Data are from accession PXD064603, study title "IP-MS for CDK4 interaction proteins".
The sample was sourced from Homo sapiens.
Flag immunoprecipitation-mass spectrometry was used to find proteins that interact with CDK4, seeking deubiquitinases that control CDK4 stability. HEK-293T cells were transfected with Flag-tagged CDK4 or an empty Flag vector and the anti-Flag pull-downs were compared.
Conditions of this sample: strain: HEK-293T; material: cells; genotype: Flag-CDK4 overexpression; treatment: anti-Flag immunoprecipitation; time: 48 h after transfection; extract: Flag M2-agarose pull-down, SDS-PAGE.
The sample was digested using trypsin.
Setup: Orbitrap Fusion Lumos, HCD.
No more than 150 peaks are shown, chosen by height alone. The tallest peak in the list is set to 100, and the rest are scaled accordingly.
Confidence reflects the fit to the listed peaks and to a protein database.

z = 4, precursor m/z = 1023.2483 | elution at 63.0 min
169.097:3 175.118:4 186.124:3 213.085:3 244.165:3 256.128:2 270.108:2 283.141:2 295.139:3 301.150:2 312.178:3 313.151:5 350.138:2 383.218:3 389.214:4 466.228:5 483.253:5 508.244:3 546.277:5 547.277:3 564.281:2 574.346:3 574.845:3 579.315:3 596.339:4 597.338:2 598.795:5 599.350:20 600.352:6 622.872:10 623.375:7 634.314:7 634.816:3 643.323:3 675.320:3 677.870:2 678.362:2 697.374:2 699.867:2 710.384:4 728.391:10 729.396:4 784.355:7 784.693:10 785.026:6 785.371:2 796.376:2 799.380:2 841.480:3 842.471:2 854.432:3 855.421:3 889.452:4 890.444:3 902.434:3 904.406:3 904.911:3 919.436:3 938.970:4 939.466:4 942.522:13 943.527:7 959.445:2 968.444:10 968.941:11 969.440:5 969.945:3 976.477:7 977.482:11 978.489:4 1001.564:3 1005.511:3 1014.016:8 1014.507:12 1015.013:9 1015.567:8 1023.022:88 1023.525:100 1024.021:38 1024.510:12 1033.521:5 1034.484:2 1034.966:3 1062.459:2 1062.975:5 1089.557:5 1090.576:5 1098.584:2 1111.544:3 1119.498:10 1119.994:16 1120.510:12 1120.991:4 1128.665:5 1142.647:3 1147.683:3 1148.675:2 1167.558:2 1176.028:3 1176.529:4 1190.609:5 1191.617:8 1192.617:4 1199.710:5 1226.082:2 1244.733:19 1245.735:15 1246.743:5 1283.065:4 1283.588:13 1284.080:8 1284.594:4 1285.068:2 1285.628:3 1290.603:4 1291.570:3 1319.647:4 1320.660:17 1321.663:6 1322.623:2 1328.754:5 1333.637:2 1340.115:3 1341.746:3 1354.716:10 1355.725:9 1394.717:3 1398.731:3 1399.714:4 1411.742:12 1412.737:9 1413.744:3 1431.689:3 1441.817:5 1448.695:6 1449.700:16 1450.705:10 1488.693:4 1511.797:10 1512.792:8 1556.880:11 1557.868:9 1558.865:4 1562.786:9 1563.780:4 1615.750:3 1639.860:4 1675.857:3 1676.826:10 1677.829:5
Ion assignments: none made
Top hit: unassigned
Observed mass: 4088.964 Da